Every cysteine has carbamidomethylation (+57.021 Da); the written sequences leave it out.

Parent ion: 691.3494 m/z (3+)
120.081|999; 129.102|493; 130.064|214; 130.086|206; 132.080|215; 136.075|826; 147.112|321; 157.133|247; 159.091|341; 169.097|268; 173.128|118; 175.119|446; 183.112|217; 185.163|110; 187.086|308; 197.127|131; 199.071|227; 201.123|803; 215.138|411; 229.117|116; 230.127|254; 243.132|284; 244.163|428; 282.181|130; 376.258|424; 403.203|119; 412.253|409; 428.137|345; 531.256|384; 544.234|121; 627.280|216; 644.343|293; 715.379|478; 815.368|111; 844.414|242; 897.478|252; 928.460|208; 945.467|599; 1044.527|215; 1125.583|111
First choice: ESLSPAIMAQVTEAIQNNR
Estimated confidence: high, 90%
Mods: none | Molecular formula: C86H146N26O31S | Precursor mass error: -5.0 ppm | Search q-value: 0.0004 | From protein: Spermatogenesis- and oogenesis-specific basic helix-loop-helix-containing protein 2 (Sohlh2, Q9D489) | Observed mass: 2071.026 Da
Assignments: y1 175.119, b2-H2O 199.071, int(PAI) 282.181, y3 403.203, y4 531.256, y5 644.343, y6 715.379, y7 844.414, y8-NH3 928.460, y8 945.467, y9 1044.527

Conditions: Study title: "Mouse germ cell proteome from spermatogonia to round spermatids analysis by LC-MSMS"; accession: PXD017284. The sample is from Mus musculus. The sample: material: male germ cells; fraction: fraction 3. Protein cleavage by trypsin. The peptide ions were fragmented by HCD; the mass spectrometer was Q Exactive HF.